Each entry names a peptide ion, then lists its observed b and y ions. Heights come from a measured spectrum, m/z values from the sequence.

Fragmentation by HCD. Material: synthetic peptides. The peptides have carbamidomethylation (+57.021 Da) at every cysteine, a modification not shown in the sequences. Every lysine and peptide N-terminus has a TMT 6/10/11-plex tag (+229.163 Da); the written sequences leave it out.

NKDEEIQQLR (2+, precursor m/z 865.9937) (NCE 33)
175.119 630 y1
344.213 100 b1
537.795 120 b5^2
594.337 120 b6^2
657.404 400 y5
658.367 400 b7^2
694.391 140 y9^2
722.396 750 b8^2
786.447 120 y6
816.498 890 b3
915.489 1000 y7
945.541 250 b4
1030.516 120 y8
1074.583 450 b5
1187.667 110 b6
1315.726 110 b7
1443.784 90 b8
1556.868 360 b9

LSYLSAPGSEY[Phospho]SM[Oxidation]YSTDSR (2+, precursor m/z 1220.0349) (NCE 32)
175.119 110 y1
262.151 1000 y2
343.254 440 b1
377.178 100 y3
430.286 250 b2
478.226 60 y4
565.258 130 y5
593.350 410 b3
706.434 440 b4
728.321 90 y6
788.287 80 y13^2
793.466 540 b5
864.503 810 b6
1018.577 40 b8
1105.609 40 b9
1234.652 50 b10
1478.514 40 y12
1575.567 200 y13
1646.604 40 y14
1733.636 70 y15

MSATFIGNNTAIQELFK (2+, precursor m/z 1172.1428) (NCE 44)
361.211 640 b1
376.276 720 y1
448.243 700 b2
519.280 690 b3
523.344 510 y2
620.328 1000 b4
636.428 310 y3
765.471 220 y4
767.396 890 b5
880.480 350 b6
893.529 170 y5
937.501 170 b7
1006.613 120 y6
1051.544 90 b8
1266.635 60 b10

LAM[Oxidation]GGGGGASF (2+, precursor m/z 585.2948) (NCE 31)
166.086 480 y1
253.118 560 y2
343.254 70 b1
414.291 120 b2
561.327 150 b3
618.348 90 b4
675.370 170 b5
732.391 160 b6
789.413 240 b7
846.434 1000 b8
917.471 630 b9
1004.503 150 b10

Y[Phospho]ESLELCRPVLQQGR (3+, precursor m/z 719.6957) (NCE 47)
175.119 1000 y1
232.140 200 y2
360.199 170 y3
473.200 340 b1
488.258 160 y4
601.342 320 y5
602.242 350 b2
613.843 100 y10^2
680.812 110 b8^2
689.274 510 b3
700.410 80 y6
797.463 920 y7
802.359 240 b4
931.401 390 b5
1044.485 130 b6